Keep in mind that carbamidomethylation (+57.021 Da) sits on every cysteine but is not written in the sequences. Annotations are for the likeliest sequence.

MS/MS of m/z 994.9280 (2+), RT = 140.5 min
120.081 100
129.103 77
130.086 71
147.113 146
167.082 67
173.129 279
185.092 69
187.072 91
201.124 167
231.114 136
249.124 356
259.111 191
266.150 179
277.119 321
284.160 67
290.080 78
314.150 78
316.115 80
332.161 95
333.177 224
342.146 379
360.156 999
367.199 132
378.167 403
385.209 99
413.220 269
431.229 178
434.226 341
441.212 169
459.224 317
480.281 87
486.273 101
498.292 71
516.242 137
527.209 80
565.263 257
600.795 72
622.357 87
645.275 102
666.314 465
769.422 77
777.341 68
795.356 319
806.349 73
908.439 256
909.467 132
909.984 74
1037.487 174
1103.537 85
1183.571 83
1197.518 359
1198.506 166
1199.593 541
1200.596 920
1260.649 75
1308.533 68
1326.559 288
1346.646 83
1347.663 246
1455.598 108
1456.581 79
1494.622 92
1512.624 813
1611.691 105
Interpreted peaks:
147.113	y1+ +K
333.177	y3+ +GE
434.226	y4+ +T
565.263	y5+ +M
666.314	y6+ +T
795.356	y7+ +E
908.439	y8+ +L
1037.487	y9+ +E
1197.518	y10+ +C
1326.559	y11+ +E
1455.598	y12+ +E
1512.624	y13+ +G
1611.691	y14+ +V
806.349	y14++
277.119	b2+ +EF
378.167	b3+ +T
129.103	y1-H2O+
130.086	y1-NH3+
777.341	y7-H2O+
1494.622	y13-H2O+
259.111	b2-H2O+
360.156	b3-H2O+
459.224	b4-H2O+
516.242	b5-H2O+
249.124	a2+
173.129	int TV-CO
187.072	int GE
201.124	int TV
290.080	int EC
316.115	int GEE
120.081	immonium F
Proposed sequence: EFTVGEECELETMTGEK 0.99
Molecular formula: C82H129N19O34S2
Theoretical neutral mass: 1987.8391 Da
Error: +1.2 ppm
Bonds covered: 14 of 16
Order taken from the database: E1-F2, G15-E16

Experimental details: Sampled organism(s): Homo sapiens. Recorded for this sample: material: colorectal tissue, microdissected cells (FFPE); clinical group: normal mucosa. Fragmentation method: HCD.